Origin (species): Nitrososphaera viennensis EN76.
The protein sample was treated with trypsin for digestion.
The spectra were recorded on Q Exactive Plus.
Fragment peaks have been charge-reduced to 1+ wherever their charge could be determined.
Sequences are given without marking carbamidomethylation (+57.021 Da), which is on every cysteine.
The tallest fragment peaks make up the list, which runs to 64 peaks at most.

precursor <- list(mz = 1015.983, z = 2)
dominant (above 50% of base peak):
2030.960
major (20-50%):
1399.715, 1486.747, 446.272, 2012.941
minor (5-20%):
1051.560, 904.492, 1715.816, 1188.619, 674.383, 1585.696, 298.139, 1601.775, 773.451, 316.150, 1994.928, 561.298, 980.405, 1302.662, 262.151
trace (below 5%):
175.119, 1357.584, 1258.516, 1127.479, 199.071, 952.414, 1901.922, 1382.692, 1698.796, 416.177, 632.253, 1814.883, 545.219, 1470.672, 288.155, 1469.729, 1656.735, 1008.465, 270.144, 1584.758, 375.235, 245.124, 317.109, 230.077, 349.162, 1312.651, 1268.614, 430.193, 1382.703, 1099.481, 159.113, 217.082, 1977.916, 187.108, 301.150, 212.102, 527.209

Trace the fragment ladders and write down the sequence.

The neutral mass calculated from the precursor m/z 1015.983 and charge 2+ is 2029.951 Da.

y ions in order from the C-terminus, measured from water plus a proton (19.018):
y1 175.119: +156.101 = R
y2 262.151: +87.032 = S
y3 375.235: +113.084 = L/I
y4 446.272: +71.037 = A
y5 561.298: +115.026 = D
y6 674.383: +113.085 = L/I
y7 773.451: +99.068 = V
y8 904.492: +131.041 = M
y9 1051.560: +147.068 = F
y10 1188.619: +137.059 = H
y11 1302.662: +114.043 = N
y12 1399.715: +97.053 = P
y13 1486.747: +87.032 = S
y14 1601.775: +115.028 = D
y15 1715.816: +114.041 = N
y16 1814.883: +99.067 = V
y17 1901.922: +87.039 = S
Remaining mass between the last y ion and MH+: 129.04 = possibly E

Series: b; read from: N-terminus; start: a proton (1.007):
b2 217.082: +216.075 = a mass that would fit D + T, or E + S
b3 316.150: +99.068 = V
b4 430.193: +114.043 = N
b5 545.219: +115.026 = D
b6 632.253: +87.034 = S
b? 980.405: +348.152 = residues left unassigned
b? 1127.479: +147.074 = F
b? 1258.516: +131.037 = M
b? 1357.584: +99.068 = V
b? 1470.672: +113.088 = L/I
b? 1585.696: +115.024 = D
b? 1656.735: +71.039 = A
Subtract the last b ion from the whole peptide (MH+, less water): 356.21 = residues left unassigned

Reading, N- to C-terminus: <gap 129.04>SVNDSPNHFMVLDALSR (unresolved stretches are given as masses). L = Leu or Ile.

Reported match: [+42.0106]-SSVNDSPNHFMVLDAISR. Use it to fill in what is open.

[+42.0106]-S weighs 129.043, for the gap of 129.04.
The whole peptide comes to 2029.953 Da, against 2029.951 measured.

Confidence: 0.99
Annotation: 159.113 [internal SV-CO]; 175.119 [y1]; 187.108 [internal SV]; 199.071 [b2-H2O]; 212.102 [internal PN]; 217.082 [b2]; 230.077 [internal ND]; 245.124 [y2-NH3]; 262.151 [y2]; 288.155 [a3]; 298.139 [b3-H2O]; 301.150 [internal SVN]; 316.150 [b3]; 317.109 [internal NDS]; 349.162 [internal PNH]; 375.235 [y3]; 416.177 [internal HFM]; 430.193 [b4]; 446.272 [y4]; 527.209 [b5-H2O]; 545.219 [b5]; 561.298 [y5]; 632.253 [b6]; 674.383 [y6]; 773.451 [y7]; 904.492 [y8]; 952.414 [a9]; 980.405 [b9]; 1051.560 [y9]; 1099.481 [a10]; 1127.479 [b10]; 1188.619 [y10]; 1258.516 [b11]; 1302.662 [y11]; 1357.584 [b12]; 1382.692 [y12-NH3]; 1399.715 [y12]; 1469.729 [y13-NH3]; 1470.672 [b13]; 1486.747 [y13]; 1584.758 [y14-NH3]; 1585.696 [b14]; 1601.775 [y14]; 1656.735 [b15]; 1698.796 [y15-NH3]; 1715.816 [y15]; 1814.883 [y16]; 1901.922 [y17]; 2030.960 [precursor]